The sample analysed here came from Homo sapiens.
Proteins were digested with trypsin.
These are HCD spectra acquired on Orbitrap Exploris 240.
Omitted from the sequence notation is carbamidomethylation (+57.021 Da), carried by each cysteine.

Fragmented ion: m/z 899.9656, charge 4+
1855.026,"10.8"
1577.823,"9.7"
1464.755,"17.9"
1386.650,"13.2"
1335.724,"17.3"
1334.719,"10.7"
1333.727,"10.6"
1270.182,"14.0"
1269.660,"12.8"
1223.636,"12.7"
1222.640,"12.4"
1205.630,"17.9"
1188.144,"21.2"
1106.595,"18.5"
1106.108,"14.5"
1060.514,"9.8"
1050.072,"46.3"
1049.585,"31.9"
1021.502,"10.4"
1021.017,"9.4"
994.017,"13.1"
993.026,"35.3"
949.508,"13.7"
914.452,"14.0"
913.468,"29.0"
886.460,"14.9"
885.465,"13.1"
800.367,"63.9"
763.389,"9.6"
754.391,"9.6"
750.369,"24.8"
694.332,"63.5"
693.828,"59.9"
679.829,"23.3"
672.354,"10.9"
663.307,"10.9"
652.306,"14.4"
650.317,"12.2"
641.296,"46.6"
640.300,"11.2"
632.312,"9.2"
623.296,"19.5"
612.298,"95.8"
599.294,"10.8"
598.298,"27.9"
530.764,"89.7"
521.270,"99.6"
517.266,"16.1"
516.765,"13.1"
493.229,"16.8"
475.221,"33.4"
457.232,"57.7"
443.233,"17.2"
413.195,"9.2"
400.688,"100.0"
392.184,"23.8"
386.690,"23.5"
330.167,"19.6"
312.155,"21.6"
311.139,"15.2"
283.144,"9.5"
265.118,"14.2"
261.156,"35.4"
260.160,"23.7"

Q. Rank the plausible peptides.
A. EERTFHIFYYLLSGAGEHLKTDLLLEPYNK [99%]

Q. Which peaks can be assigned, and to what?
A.
y2 261.156
y4 521.270
y5 650.317
y6 763.389
y10 1205.630
y11 1333.727
y15++ 885.465
y17++ 949.508
y18++ 993.026
y20++ 1106.108
b5 663.307
b6 800.367
b6++ 400.688
b7 913.468
b7++ 457.232
b8 1060.514
b8++ 530.764
b9++ 612.298
b10 1386.650
b10++ 693.828
b11++ 750.369
b15++ 914.452
y5-H2O 632.312
int(FY-CO) 283.144
int(FY) 311.139
int(TDL-H2O) 312.155
int(TDL) 330.167
b10++ 13C 694.332
y11 13C 1334.719
y11 13C2 1335.724

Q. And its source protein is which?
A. Myosin-9 (MYH9, P35579), residues 270 to 299.

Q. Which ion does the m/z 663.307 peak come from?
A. m/z 663.307 represents b5, namely the first 5 residues (EERTF), charge 1+.

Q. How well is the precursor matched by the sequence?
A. The m/z should be 899.9661 in theory, so the error is -0.5 ppm.